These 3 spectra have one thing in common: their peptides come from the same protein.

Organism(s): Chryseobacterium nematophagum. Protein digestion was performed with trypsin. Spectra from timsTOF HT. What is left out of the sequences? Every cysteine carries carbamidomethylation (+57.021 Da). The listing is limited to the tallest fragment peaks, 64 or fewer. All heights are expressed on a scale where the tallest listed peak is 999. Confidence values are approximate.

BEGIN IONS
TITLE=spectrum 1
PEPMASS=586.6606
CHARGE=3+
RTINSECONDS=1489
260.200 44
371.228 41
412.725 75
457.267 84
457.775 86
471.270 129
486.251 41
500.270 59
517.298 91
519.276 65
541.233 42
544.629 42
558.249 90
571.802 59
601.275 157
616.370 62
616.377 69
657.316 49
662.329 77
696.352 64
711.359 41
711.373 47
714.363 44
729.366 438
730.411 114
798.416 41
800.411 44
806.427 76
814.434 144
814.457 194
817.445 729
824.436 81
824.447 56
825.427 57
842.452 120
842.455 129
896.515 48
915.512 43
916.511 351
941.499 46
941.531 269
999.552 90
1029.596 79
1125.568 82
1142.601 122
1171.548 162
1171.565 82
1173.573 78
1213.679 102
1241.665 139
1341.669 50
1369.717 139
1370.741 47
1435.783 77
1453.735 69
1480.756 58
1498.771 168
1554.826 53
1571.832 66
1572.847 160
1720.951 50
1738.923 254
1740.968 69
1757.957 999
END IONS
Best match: KGHYDKIVSNVQEIK (99%)
Ion assignments: 260.20 is y2, 371.23 is y3-18, 412.73 is b7-18^2, 471.27 is b8^2, 486.25 is b4, 500.27 is y4-17, 517.30 is y4, 571.80 is b10^2, 601.28 is b5, 616.37 is y5, 711.36 is b6-18, 729.37 is b6, 730.41 is y6, 800.41 is y7-17, 806.43 is b14^2, 814.46 is a7, 817.45 is y7, 824.44 is b7-18, 825.43 is b7-17, 842.45 is b7, 916.51 is y8, 941.53 is b8, 1029.60 is y9, 1125.57 is b10-17, 1142.60 is b10, 1213.68 is a11, 1241.67 is b11, 1369.72 is b12, 1435.78 is y12, 1480.76 is b13-18, 1498.77 is b13, 1554.83 is y13-18, 1572.85 is y13, 1757.96 is p

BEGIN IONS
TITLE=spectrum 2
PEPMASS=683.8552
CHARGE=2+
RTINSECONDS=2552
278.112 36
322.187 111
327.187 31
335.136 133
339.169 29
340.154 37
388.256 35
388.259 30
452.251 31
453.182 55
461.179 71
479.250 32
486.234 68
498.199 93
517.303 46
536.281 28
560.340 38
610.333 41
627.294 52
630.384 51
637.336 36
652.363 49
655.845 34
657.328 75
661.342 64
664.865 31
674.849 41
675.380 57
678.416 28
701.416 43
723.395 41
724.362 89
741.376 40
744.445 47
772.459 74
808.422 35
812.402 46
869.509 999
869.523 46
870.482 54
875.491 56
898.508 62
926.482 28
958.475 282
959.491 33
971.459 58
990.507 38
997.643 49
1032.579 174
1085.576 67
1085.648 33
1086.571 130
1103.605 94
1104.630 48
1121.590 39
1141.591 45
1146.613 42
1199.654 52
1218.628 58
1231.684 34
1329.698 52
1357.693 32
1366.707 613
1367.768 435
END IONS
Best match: GYNYPAALEGALK (99%)
Ion assignments: 335.14 is b3, 388.26 is y4, 498.20 is b4, 517.30 is y5, 630.38 is y6, 674.85 is p-18^2, 701.42 is y7, 772.46 is y8, 869.51 is y9, 1032.58 is y10, 1146.61 is y11, 1366.71 is p

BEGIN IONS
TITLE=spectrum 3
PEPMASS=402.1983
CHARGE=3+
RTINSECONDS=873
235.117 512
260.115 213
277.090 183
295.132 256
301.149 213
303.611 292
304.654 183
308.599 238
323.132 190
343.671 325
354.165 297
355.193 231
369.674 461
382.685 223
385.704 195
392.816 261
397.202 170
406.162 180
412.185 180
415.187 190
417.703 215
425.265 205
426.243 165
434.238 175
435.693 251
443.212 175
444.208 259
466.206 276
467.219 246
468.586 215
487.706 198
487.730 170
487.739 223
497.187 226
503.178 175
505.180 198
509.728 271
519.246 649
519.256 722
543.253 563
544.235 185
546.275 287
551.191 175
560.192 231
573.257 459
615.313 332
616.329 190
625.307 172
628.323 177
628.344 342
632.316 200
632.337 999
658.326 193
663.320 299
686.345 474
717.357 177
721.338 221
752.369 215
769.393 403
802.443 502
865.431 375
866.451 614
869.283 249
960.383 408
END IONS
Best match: NSHPHLSNNGK (99%)
Ion assignments: 301.15 is y3-17, 343.67 is b6^2, 415.19 is y4-17, 435.69 is b8-17^2, 444.21 is b8^2, 519.26 is y5, 573.26 is b5, 615.31 is y6-17, 632.34 is y6, 663.32 is int PHLSNN, 686.35 is b6, 752.37 is y7-17, 769.39 is y7, 866.45 is y8

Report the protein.
Glutamine--fructose-6-phosphate aminotransferase [isomerizing] (glmS, A0A3M7TI62).

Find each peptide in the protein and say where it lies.
NSHPHLSNNGK (85-95), GYNYPAALEGALK (482-494), KGHYDKIVSNVQEIK (532-546).

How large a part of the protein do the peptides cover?
39 of 617 residues; coverage 6%.